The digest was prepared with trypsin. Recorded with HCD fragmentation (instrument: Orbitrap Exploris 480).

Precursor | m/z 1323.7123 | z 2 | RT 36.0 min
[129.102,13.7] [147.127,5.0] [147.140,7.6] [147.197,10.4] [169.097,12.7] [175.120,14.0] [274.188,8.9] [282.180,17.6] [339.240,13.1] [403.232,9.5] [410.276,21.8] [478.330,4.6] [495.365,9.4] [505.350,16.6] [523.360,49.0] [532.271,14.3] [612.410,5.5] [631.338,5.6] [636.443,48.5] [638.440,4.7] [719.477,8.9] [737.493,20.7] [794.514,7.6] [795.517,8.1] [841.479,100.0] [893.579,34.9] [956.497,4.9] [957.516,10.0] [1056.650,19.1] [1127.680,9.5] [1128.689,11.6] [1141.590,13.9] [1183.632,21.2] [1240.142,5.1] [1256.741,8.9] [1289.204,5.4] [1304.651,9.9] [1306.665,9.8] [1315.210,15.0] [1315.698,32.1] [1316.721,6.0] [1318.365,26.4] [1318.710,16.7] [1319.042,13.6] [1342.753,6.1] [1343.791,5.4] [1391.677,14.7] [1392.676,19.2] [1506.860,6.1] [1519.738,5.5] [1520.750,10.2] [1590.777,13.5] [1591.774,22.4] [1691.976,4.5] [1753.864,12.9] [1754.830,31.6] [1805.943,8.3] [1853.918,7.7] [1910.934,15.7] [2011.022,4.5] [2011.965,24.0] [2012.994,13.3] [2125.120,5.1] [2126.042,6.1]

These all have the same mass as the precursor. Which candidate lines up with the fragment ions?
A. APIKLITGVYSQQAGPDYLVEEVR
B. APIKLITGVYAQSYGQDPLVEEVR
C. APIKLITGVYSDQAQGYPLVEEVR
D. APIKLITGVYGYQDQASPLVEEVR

Candidate B.

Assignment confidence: confident
Interpreted peaks:
m/z 841.479: y7
m/z 523.360: b5
m/z 636.443: b6
m/z 893.579: b9
m/z 1591.774: y14 isotope
m/z 410.276: b4
m/z 737.493: b7
m/z 1392.676: y12 isotope
m/z 1056.650: b10
m/z 282.180: b3
m/z 505.350: b5-H2O
m/z 1315.210: prec-NH3++
m/z 1391.677: y12
m/z 532.271: y4
m/z 175.120: y1
m/z 1141.590: y10
m/z 1590.777: y14
m/z 339.240: internal PIK
m/z 1753.864: y15
m/z 169.097: b2
m/z 1128.689: b11 isotope
m/z 1304.651: y11
m/z 403.232: y3
m/z 1127.680: b11
m/z 495.365: a5
m/z 719.477: b7-H2O
m/z 274.188: y2
m/z 1805.943: b17
m/z 794.514: b8
m/z 1342.753: b13
m/z 631.338: y5
m/z 1519.738: y13
m/z 956.497: y8